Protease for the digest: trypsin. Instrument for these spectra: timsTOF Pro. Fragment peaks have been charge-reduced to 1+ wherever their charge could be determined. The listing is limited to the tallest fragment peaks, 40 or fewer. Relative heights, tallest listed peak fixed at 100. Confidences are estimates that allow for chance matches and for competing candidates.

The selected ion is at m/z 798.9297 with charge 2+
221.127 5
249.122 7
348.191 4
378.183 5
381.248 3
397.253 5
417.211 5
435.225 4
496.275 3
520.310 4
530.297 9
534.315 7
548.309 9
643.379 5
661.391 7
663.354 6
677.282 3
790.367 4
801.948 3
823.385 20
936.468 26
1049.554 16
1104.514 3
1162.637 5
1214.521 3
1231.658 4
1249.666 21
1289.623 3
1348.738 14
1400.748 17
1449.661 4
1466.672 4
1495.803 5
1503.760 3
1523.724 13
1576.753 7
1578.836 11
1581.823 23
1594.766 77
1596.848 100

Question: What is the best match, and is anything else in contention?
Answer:
  TFVSLLIC(cam)EHHLK - 99%

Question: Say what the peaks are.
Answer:
221.127  a2
249.122  b2
348.191  b3
397.253  y3
417.211  b4-H2O
435.225  b4
520.310  a5
530.297  b5-H2O
534.315  y4
548.309  b5
643.379  b6-H2O
661.391  b6
663.354  y5
823.385  y6
936.468  y7
1049.554  y8
1162.637  y9
1231.658  y10-H2O
1249.666  y10
1348.738  y11
1495.803  y12
1596.848  parent

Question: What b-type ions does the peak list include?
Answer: b2, b3, b4, b5 and b6.

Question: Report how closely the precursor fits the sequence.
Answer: m/z calculated: 798.9320. Resulting error: -2.8 ppm.